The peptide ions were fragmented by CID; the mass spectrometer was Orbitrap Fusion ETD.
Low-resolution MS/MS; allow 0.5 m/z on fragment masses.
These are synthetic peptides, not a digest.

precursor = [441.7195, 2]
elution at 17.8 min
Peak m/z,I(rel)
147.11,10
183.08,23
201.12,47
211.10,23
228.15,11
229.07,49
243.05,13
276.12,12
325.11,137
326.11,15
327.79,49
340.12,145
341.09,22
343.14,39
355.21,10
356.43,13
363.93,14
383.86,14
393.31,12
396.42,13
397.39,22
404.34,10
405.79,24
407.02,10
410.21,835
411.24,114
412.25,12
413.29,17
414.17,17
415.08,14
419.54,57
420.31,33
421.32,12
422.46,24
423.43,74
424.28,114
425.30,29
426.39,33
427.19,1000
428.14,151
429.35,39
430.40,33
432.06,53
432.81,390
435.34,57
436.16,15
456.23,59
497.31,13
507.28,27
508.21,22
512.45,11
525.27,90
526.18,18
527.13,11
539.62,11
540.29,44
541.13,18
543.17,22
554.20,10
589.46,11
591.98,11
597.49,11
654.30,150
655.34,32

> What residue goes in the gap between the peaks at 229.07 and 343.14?
The separation is 114.07, consistent with asparagine (N) at residue mass 114.04.

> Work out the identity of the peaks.
427.19 y4+, 432.81 prec-H2O++, 428.14 y4+ isotope, 654.30 y6+, 340.12 y3+, 325.11 b3-H2O+, 525.27 b5-H2O+, 456.23 b4+, 229.07 b2+, 327.79 y6++, 201.12 a2+, 540.29 y5+, 343.14 b3+, 655.34 y6+ isotope, 211.10 b2-H2O+, 543.17 b5+, 526.18 b5-H2O+ isotope, 541.13 y5+ isotope

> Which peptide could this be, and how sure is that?
EVNISPSH 99%

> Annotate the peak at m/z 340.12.
m/z 340.12 = y3+; the last 3 residues (PSH), charge 1+.